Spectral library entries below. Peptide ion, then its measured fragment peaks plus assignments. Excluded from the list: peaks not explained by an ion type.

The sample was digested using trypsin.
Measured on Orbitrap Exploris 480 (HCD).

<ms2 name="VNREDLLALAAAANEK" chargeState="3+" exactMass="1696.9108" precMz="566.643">
<mass_to_charge>115.087 129.102 143.082 147.112 390.199 461.234 532.270 603.309 674.346 727.372 787.432 840.450 858.470 911.494 1024.587</mass_to_charge>
<y>8 14 8 23 18 27 44 83 96 41 31 32 21 100 12</y>
<annotation>"internal AA-28" "y1-18" "internal AA" "y1" "y3" "y4" "y5" "y6" "y7" "b6" "y8" "b7" "y9" "b8" "b9"</annotation>
</ms2>
Certainty: 99%

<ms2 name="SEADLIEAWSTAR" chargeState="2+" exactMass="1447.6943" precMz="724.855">
<mass_to_charge>175.119 189.087 217.082 288.119 300.156 385.135 403.145 434.236 488.233 498.219 516.229 620.315 691.351 820.394 933.479 1046.559 1232.625</mass_to_charge>
<y>7 24 50 14 12 9 31 20 11 14 23 27 39 100 68 21 24</y>
<annotation>"y1" "a2" "b2" "b3" "internal ADL" "b4-18" "b4" "y4" "a5" "b5-18" "b5" "y5" "y6" "y7" "y8" "y9" "y11"</annotation>
</ms2>
Certainty: 99%